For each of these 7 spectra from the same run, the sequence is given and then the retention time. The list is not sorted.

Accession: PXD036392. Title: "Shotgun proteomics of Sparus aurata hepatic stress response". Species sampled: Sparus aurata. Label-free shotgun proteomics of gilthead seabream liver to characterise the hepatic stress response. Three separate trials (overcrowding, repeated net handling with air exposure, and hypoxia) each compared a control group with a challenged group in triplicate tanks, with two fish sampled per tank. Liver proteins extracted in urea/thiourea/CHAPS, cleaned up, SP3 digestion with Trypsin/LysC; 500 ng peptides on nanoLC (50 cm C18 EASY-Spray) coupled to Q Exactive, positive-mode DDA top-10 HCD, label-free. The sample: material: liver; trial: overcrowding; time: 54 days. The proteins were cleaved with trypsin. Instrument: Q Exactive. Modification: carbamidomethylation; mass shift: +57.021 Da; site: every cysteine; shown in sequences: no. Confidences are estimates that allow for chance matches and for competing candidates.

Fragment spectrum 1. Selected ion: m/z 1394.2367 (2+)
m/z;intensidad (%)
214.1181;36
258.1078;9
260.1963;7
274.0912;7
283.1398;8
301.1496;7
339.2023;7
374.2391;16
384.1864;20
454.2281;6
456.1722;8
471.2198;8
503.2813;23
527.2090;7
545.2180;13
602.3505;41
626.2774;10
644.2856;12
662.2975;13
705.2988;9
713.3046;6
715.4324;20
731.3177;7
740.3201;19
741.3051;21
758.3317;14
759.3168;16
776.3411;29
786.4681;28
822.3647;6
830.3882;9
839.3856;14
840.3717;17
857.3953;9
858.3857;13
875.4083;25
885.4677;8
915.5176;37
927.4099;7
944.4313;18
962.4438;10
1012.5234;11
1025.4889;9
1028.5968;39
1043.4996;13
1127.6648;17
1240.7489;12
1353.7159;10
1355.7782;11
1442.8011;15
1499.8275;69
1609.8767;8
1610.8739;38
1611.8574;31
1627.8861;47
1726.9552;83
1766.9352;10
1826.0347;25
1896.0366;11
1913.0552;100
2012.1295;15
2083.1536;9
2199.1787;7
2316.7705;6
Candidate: NVSTSTDAVSVVQGSDLVIEAIVENLK, 99%
Fragment assignments:
b2: 214.1181
y2: 260.1963
b3-H2O: 283.1398
b3: 301.1496
y3: 374.2391
b4-H2O: 384.1864
b5-H2O: 471.2198
y4: 503.2813
y5: 602.3505
b7: 705.2988
y6: 715.4324
b8-H2O: 758.3317
b8-NH3: 759.3168
b8: 776.3411
y7: 786.4681
b9-H2O: 857.3953
b9-NH3: 858.3857
b9: 875.4083
y8: 915.5176
b10-H2O: 944.4313
b10: 962.4438
y9: 1028.5968
b11-H2O: 1043.4996
y10: 1127.6648
y11: 1240.7489
y12: 1355.7782
y13: 1442.8011
y14: 1499.8275
y15-H2O: 1609.8767
y15-NH3: 1610.8739
y15: 1627.8861
y16: 1726.9552
y17: 1826.0347
y18-NH3: 1896.0366
y18: 1913.0552
y19: 2012.1295
y20: 2083.1536
Retention time: 151.7 min

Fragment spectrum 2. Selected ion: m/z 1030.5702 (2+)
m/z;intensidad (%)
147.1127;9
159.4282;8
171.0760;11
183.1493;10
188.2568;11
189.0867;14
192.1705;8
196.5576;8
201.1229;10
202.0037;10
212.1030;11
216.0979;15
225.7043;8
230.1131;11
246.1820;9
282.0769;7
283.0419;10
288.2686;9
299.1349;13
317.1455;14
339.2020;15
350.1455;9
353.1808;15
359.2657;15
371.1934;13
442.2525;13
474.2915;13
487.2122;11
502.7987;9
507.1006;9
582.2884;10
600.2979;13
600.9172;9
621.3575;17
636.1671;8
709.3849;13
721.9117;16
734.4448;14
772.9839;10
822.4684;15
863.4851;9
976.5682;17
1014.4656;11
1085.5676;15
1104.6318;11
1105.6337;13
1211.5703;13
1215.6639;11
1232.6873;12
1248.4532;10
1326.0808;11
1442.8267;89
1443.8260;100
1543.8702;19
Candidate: LSTSQTPLQQLELFDLVK, 99%
Fragment assignments:
y1: 147.1127
b2: 201.1229
y2: 246.1820
int. TSQ-H2O: 299.1349
int. TSQ: 317.1455
int. PLQ: 339.2020
y3: 359.2657
b4-H2O: 371.1934
y4: 474.2915
b6-H2O: 600.2979
y5: 621.3575
int. PLQQLE: 709.3849
y12++: 721.9117
y6: 734.4448
y7: 863.4851
y8: 976.5682
y9: 1104.6318
y9 13C: 1105.6337
y10-NH3: 1215.6639
y10: 1232.6873
y12: 1442.8267
y12 13C: 1443.8260
y13: 1543.8702
Retention time: 144.5 min

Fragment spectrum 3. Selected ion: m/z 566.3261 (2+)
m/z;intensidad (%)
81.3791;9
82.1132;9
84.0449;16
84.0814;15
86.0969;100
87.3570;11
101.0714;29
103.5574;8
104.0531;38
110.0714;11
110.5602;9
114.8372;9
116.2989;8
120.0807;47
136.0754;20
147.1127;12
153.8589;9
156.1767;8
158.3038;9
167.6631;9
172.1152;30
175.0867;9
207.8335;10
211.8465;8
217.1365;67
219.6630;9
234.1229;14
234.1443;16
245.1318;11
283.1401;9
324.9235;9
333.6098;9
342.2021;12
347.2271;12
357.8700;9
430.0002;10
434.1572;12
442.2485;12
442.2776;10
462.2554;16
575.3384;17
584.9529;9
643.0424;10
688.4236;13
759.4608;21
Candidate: MLQALLDISK, 99%
Fragment assignments:
imm. Q-NH3: 84.0449
imm. K-NH3: 84.0814
imm. L/I: 86.0969
imm. Q: 101.0714
imm. M: 104.0531
y1: 147.1127
a2: 217.1365
y2: 234.1443
b2: 245.1318
int. LLD: 342.2021
y3: 347.2271
y4: 462.2554
y5: 575.3384
y6: 688.4236
y7: 759.4608
Retention time: 103.9 min

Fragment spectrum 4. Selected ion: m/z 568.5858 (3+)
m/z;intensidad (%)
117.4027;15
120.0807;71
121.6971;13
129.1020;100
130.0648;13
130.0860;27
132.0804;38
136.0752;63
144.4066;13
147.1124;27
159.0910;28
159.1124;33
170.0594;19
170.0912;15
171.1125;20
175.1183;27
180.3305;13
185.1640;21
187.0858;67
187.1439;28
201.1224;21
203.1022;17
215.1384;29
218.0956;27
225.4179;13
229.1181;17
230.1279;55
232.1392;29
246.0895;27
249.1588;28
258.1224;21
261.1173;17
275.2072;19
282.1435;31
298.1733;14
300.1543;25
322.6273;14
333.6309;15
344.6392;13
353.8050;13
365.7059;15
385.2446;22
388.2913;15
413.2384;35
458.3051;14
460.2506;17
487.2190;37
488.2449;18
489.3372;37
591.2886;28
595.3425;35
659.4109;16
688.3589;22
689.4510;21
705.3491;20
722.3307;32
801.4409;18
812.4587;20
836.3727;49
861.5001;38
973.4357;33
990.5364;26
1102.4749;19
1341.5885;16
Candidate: AWNMVEHNMMVEGR, 98%
Fragment assignments:
imm. W: 159.0910
y1: 175.1183
a2: 230.1279
y2: 232.1392
b2: 258.1224
y4: 460.2506
y8++: 487.2190
y5: 591.2886
y6: 722.3307
y7: 836.3727
y8: 973.4357
y9: 1102.4749
Retention time: 75.1 min

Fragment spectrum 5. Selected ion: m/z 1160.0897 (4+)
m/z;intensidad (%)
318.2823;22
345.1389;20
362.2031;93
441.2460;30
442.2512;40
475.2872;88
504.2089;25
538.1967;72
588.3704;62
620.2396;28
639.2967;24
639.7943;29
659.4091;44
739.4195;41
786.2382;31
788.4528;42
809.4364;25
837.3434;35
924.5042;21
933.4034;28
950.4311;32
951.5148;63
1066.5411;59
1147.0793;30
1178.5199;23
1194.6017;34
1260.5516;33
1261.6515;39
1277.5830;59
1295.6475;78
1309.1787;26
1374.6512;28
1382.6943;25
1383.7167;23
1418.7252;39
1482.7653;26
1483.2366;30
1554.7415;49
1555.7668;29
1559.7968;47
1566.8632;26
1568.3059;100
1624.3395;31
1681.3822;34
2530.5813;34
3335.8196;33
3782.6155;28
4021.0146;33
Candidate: YNMEVEALNNVLLGLEAELTQLRNNIQMQTQDYEALLNTK, 99%
Fragment assignments:
int. TQD: 345.1389
y3: 362.2031
int. LNNV: 441.2460
y4: 475.2872
b4: 538.1967
y5: 588.3704
b5-NH3: 620.2396
y6: 659.4091
y7: 788.4528
b7: 837.3434
b8-NH3: 933.4034
b8: 950.4311
y8: 951.5148
y9: 1066.5411
y19++: 1147.0793
b10: 1178.5199
y10: 1194.6017
b11-NH3: 1260.5516
y21++: 1261.6515
b11: 1277.5830
y11: 1295.6475
y22-H2O++: 1309.1787
y23++: 1382.6943
y13: 1554.7415
y28++: 1624.3395
Retention time: 157.6 min

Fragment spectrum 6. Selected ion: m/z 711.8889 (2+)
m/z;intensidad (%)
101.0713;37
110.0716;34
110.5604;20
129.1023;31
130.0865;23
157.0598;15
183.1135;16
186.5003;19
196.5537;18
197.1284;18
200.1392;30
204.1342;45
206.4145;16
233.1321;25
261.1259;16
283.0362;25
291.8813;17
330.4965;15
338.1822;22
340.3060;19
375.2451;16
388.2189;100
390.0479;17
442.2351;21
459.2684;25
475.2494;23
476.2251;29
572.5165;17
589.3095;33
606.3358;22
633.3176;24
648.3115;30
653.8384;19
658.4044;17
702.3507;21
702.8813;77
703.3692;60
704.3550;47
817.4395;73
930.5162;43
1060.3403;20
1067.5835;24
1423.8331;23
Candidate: QVQHILASASPSGK, 99%
Fragment assignments:
a1: 101.0713
imm. H: 110.0716
y1-H2O: 129.1023
y1-NH3: 130.0865
a2: 200.1392
y2: 204.1342
b3-H2O: 338.1822
y4: 388.2189
y5: 475.2494
b4-NH3: 476.2251
b5-NH3: 589.3095
b5: 606.3358
y7: 633.3176
parent-H2O++: 702.8813
parent-NH3++: 703.3692
y8: 704.3550
y9: 817.4395
y10: 930.5162
y11: 1067.5835
Retention time: 25.8 min

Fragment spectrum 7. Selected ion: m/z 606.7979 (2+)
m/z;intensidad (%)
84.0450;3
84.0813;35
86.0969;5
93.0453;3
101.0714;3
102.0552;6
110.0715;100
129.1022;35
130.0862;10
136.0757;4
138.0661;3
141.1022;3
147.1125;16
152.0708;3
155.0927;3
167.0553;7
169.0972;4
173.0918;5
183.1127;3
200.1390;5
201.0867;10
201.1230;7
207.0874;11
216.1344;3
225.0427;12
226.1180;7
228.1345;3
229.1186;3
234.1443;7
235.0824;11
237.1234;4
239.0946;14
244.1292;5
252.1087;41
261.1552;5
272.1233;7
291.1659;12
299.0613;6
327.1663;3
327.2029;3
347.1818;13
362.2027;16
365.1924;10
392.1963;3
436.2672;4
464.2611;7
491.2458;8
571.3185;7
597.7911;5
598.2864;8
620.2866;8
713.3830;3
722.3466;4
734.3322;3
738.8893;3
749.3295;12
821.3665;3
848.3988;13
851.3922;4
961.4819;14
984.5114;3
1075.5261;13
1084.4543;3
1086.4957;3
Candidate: HNLVEEEAGSK, 99%
Fragment assignments:
imm. E-H2O: 84.0450
imm. K-NH3: 84.0813
imm. L/I: 86.0969
imm. E: 102.0552
imm. H: 110.0715
y1-H2O: 129.1022
y1-NH3: 130.0862
y1: 147.1125
int. EA-CO: 173.0918
int. NL-CO: 200.1390
int. EA: 201.0867
int. VE-CO: 201.1230
y2-H2O: 216.1344
int. NL: 228.1345
int. VE: 229.1186
y2: 234.1443
b2-NH3: 235.0824
y5-H2O++: 237.1234
b2: 252.1087
y3: 291.1659
int. NLV: 327.2029
b3-H2O: 347.1818
y4: 362.2027
b3: 365.1924
a4: 436.2672
b4: 464.2611
y5: 491.2458
parent-H2O++: 597.7911
parent-NH3++: 598.2864
y6: 620.2866
b6: 722.3466
y7: 749.3295
y8: 848.3988
b7: 851.3922
y9: 961.4819
y10: 1075.5261
Retention time: 21.3 min